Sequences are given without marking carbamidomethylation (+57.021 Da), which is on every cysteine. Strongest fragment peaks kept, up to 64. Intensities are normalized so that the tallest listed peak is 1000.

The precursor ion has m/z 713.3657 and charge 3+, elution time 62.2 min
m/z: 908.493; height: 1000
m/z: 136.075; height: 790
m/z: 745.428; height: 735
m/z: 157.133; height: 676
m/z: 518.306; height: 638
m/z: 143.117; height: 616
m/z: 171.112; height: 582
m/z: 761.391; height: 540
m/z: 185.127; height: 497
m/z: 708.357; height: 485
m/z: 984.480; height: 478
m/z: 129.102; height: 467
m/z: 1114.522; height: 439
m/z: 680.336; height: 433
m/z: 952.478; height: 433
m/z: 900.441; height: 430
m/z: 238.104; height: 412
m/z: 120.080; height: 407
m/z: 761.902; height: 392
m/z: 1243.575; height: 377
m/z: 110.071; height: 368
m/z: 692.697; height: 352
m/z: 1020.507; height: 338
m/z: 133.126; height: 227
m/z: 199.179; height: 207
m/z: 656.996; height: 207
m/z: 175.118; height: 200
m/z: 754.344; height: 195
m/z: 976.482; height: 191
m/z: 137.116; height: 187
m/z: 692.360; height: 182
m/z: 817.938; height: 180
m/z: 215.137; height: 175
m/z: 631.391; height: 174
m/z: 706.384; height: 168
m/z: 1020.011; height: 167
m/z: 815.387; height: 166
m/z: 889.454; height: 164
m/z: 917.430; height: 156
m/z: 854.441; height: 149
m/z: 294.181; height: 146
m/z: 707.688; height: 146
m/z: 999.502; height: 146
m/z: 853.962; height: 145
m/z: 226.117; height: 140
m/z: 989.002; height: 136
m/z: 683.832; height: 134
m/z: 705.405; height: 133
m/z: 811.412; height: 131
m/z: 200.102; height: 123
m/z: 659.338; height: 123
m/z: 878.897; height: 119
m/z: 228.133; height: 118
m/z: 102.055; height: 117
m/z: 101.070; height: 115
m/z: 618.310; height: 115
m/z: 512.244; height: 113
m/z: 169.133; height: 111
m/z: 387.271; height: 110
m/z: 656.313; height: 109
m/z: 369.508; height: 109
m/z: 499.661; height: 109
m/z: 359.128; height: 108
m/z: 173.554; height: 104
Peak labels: 175.118 y1; 387.271 y3; 518.306 y4; 631.391 y5; 745.428 y6; 908.493 y7; 761.391 y12++; 817.938 y13++; 984.480 y16++; 1020.011 y17++; 680.336 y17+++; 171.112 b2; 754.344 b7; 917.430 b8; 143.117 a2; 707.688 precursor-NH3+++; 110.071 imm. H; 136.075 imm. Y; 1020.507 y17++ isotope
Top candidate: VADM[Oxidation]ALHYANKYNIMLVR
Reliability: 99%
Calculated monoisotopic mass: 2137.0813 Da; Matched intensity: 44%; Cleavages seen: 12 of 17; Protein's organism: Homo sapiens; Order not shown by the fragments: D3-A5, A9-K11, L16-V17

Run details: The specimen is from Homo sapiens. Recorded for this sample: extract: whole proteome; method: triplex SILAC (light/medium/heavy), basic reversed-phase fractionation, Q Exactive; silac mix: light lenalidomide 1 uM, medium lenalidomide 10 uM, heavy DMSO; fraction: 24. Protease for the digest: trypsin. The peptide ions were fragmented by HCD.